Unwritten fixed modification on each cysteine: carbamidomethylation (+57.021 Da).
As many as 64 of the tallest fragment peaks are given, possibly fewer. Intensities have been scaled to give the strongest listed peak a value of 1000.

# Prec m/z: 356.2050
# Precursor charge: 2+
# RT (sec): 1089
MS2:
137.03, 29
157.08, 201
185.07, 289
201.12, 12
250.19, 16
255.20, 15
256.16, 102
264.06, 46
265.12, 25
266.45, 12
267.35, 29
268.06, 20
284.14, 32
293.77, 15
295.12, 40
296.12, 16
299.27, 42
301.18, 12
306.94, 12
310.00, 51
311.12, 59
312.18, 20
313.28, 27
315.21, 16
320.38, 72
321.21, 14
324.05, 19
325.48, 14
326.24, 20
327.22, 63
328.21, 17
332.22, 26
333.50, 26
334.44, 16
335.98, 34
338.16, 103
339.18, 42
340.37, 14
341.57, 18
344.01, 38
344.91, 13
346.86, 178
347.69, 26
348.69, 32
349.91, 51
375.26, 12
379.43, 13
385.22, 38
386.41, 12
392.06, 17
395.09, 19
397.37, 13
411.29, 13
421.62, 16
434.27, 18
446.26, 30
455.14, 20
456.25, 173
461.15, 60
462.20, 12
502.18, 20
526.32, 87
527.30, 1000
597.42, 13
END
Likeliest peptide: ALAEAAR[Label:13C(6)15N(4)]
Confidence: near certain, 99%
PTMs: a heavy SILAC label on R7
Theoretical neutral mass: 710.3951 Da
Error: +0.5 ppm
Observed mass: 710.395 Da
Residues whose order the peaks leave open: A1-L2, A3-E4, A5-R7
Peaks accounted for: 157.08 a2; 185.07 y1 or b2; 256.16 y2 or b3; 327.22 y3; 385.22 b4; 386.41 b4 M+1; 456.25 y4 or b5; 527.30 y5

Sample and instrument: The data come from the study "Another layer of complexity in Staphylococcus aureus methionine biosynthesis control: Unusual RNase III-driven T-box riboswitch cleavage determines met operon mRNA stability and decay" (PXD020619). Sample species: Staphylococcus aureus subsp. aureus str. Newman. The peptides come from proteins digested with trypsin. Precursors were fragmented using CID. Expect fragment mass errors of up to 0.5 m/z.